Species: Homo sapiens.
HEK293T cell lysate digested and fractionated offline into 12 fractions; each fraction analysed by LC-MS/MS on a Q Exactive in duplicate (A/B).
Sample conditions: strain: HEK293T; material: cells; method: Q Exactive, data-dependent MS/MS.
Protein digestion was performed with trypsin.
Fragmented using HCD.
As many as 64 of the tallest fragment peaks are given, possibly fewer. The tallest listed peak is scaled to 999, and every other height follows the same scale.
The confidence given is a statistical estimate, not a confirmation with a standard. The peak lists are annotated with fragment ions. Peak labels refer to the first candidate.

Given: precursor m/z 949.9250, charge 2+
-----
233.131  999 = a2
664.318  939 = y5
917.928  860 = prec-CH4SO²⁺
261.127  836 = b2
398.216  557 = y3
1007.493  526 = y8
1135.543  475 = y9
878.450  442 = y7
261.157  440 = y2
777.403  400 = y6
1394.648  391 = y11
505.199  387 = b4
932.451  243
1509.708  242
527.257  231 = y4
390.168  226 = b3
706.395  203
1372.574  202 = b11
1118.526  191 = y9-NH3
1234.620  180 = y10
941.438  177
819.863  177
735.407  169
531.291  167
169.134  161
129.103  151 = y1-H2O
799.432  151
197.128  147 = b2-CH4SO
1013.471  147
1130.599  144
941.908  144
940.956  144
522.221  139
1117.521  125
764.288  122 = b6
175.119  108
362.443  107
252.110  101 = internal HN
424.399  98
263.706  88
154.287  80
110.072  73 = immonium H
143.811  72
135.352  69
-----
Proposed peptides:
* M(+15.99)LEDC(+57.02)VQETIHEHNK | very strong
Mods: oxidation on M1 and carbamidomethylation on C5 | Molecular formula: C77H123N23O29S2 | Error: +2.9 ppm | Intensity explained: 74% | From protein: Integrator complex subunit 13 (INTS13, Q9NVM9) | Residues: 174-188 | Taxon: Homo sapiens | Order taken from the database: M1-L2, N14-K15